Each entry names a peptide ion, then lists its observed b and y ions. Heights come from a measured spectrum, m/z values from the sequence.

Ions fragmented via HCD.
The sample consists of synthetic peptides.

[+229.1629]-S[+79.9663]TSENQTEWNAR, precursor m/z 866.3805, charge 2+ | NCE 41
(175.119, 100) = y1
(246.156, 31) = y2
(360.199, 20) = y3
(397.169, 12) = b1
(546.278, 61) = y4
(585.248, 3) = b3
(675.321, 12) = y5
(714.291, 5) = b4
(776.369, 11) = y6
(828.334, 4) = b5
(904.427, 6) = y7
(1018.470, 12) = y8
(1147.513, 3) = y9
(1234.545, 5) = y10
(1335.592, 4) = y11

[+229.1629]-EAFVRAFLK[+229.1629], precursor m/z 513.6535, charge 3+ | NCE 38
(245.184, 3) = y2 2+
(318.718, 2) = y3 2+
(359.213, 28) = b1
(376.276, 100) = y1
(416.748, 52) = b5 2+
(430.250, 40) = b2
(432.287, 6) = y5 2+
(452.266, 8) = b6 2+
(481.821, 6) = y6 2+
(489.360, 70) = y2
(525.800, 12) = b7 2+
(555.355, 7) = y7 2+
(577.318, 71) = b3
(582.342, 9) = b8 2+
(590.874, 42) = y8 2+
(636.428, 34) = y3
(676.387, 20) = b4
(707.465, 39) = y4

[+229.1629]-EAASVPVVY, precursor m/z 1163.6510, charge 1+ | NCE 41
(182.081, 2) = y1
(281.150, 2) = y2
(359.213, 55) = b1
(430.250, 70) = b2
(501.287, 100) = b3
(588.319, 85) = b4
(687.387, 9) = b5
(784.440, 1) = b6

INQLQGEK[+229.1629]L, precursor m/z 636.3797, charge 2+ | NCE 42
(132.102, 2) = y1
(228.134, 46) = b2
(356.193, 54) = b3
(469.277, 4) = b4
(489.360, 51) = y2
(618.402, 18) = y3
(675.424, 100) = y4
(803.482, 58) = y5
(916.567, 30) = y6
(1044.625, 3) = y7

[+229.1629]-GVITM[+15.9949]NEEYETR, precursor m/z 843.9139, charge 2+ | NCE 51
(175.119, 58) = y1
(276.167, 58) = y2
(287.192, 100) = b1
(386.260, 86) = b2
(405.209, 5) = y3
(499.344, 38) = b3
(568.273, 15) = y4
(600.392, 26) = b4
(697.315, 7) = y5
(747.427, 1) = b5
(826.358, 2) = y6
(940.401, 2) = y7

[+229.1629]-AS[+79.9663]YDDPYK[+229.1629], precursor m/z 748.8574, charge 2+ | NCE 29
(301.207, 9) = b1
(376.276, 13) = y1
(468.206, 6) = b2
(539.339, 2) = y2
(636.392, 100) = y3
(746.296, 10) = b4
(751.419, 15) = y4
(861.323, 28) = b5
(866.446, 3) = y5
(1029.509, 8) = y6

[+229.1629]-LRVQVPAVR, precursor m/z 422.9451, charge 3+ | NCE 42
(175.119, 98) = y1
(221.642, 14) = y4 2+
(250.181, 20) = b2 2+
(274.187, 9) = y2
(299.716, 3) = b3 2+
(343.254, 18) = b1
(345.224, 21) = y3
(363.745, 37) = b4 2+
(413.279, 24) = b5 2+
(442.277, 100) = y4
(461.805, 38) = b6 2+
(497.324, 24) = b7 2+
(499.355, 2) = b2
(541.346, 14) = y5
(546.858, 4) = b8 2+
(598.424, 16) = b3
(669.404, 10) = y6
(726.482, 5) = b4
(768.473, 11) = y7
(825.551, 4) = b5
(993.641, 2) = b7